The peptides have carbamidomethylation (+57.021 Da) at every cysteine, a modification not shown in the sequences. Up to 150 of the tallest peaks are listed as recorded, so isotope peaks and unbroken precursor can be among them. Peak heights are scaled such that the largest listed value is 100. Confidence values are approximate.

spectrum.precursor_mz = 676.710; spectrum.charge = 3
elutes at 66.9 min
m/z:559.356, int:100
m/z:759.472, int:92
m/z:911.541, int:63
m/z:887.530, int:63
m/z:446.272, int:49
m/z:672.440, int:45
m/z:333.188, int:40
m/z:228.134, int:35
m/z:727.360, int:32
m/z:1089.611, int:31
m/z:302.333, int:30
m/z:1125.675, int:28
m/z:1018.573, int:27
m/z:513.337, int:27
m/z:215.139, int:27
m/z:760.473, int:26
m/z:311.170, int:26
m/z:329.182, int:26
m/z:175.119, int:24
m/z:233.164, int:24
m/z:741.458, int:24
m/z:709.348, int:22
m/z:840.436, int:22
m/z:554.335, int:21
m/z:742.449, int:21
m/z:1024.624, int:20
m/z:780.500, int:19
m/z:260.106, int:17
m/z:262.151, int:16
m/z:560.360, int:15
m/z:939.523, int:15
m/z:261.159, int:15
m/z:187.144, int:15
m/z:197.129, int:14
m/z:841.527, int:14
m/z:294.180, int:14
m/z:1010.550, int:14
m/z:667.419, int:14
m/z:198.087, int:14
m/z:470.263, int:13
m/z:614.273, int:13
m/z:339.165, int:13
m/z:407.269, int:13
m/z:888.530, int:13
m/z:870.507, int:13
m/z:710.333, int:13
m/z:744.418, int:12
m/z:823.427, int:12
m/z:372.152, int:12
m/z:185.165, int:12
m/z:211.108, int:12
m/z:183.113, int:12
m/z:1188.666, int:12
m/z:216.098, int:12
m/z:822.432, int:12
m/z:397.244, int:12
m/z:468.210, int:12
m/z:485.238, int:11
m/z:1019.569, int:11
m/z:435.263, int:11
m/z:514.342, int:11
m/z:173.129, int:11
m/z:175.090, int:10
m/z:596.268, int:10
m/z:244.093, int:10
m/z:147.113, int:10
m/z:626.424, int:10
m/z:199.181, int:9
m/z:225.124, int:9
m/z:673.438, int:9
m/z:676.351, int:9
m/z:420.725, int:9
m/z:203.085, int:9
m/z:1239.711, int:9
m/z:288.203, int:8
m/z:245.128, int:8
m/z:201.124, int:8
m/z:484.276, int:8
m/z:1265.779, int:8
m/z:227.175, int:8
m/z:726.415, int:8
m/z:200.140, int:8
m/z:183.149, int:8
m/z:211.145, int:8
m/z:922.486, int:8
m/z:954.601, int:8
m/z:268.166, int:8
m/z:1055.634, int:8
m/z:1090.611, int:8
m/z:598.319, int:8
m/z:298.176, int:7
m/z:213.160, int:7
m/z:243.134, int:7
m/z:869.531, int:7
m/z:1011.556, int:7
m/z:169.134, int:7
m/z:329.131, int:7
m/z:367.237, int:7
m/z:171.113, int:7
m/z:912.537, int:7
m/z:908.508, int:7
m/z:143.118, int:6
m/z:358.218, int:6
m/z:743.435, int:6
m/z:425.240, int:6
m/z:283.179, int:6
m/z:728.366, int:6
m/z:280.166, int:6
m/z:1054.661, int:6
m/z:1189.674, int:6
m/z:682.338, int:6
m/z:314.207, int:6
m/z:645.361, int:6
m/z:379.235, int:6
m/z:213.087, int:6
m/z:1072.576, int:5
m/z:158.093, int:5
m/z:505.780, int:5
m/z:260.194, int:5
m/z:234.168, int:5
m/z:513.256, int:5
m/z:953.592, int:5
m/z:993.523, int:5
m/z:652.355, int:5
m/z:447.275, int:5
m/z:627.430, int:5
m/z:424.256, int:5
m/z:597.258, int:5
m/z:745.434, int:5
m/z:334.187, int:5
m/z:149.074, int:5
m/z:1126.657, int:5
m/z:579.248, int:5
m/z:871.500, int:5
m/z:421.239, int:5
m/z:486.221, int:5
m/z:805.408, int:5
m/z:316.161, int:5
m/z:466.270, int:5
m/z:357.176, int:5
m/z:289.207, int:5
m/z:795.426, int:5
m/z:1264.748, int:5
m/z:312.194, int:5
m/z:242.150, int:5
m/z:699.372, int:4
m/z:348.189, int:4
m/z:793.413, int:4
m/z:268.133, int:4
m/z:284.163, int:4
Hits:
#1 ELNEQLIVAMQSIILASR [99%]
Modifications: none | Theoretical neutral mass: 2027.1085 Da | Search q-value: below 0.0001 | Measured neutral mass: 2027.108 Da | Order not shown by the fragments: E1-L2
Assigned peaks:
y1 175.119
y2 262.151
y3 333.188
y4 446.272
y5 559.356
y6 672.440
y7 759.472
y8 887.530
y9 1018.573
y10 1089.611
y11 1188.666
b2 243.134
b3 357.176
b4 486.221
b5 614.273
b6 727.360
b8 939.523
b9 1010.550
y1-NH3 158.093
y3-NH3 316.161
y7-H2O 741.458
y7-NH3 742.449
y8-NH3 870.507
y8-H2O++ 435.263
y10-NH3 1072.576
b2-H2O 225.124
b3-H2O 339.165
b4-H2O 468.210
b5-H2O 596.268
b5-NH3 597.258
b6-H2O 709.348
b6-NH3 710.333
b7-H2O 822.432
b7-NH3 823.427
b8-NH3 922.486
b9-NH3 993.523
a2 215.139
a3 329.182
a6 699.372
internal-VA-CO 143.118
internal-VA 171.113
internal-SI-CO 173.129
internal-AM-CO 175.090
internal-SI-H2O 183.113
internal-IV-CO 185.165
internal-QS-H2O 198.087
internal-LI-CO 199.181
internal-LN-CO 200.140
internal-SI 201.124
internal-AM 203.085
internal-IV 213.160
internal-QS 216.098
internal-LI 227.175
internal-LN 228.134
internal-QL 242.150
internal-NE 244.093
internal-MQ 260.106
internal-SII 314.207
internal-NEQ 372.152
internal-EQLI 484.276
internal-LNEQ 485.238
y4 iso1 447.275
y5 iso1 560.360
y6 iso1 673.438
b6 iso1 728.366
y7 iso1 760.473
y8 iso1 888.530
b9 iso1 1011.556
y9 iso1 1019.569
y10 iso1 1090.611
y11 iso1 1189.674

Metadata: The sample was sourced from Giardia duodenalis assemblage B. Conditions of this sample: strain: WBC6; material: trophozoites; genotype: wild type (untransfected); medium: modified TYI-S-33. Digested with trypsin. MS/MS on Q Exactive HF, fragmentation by HCD.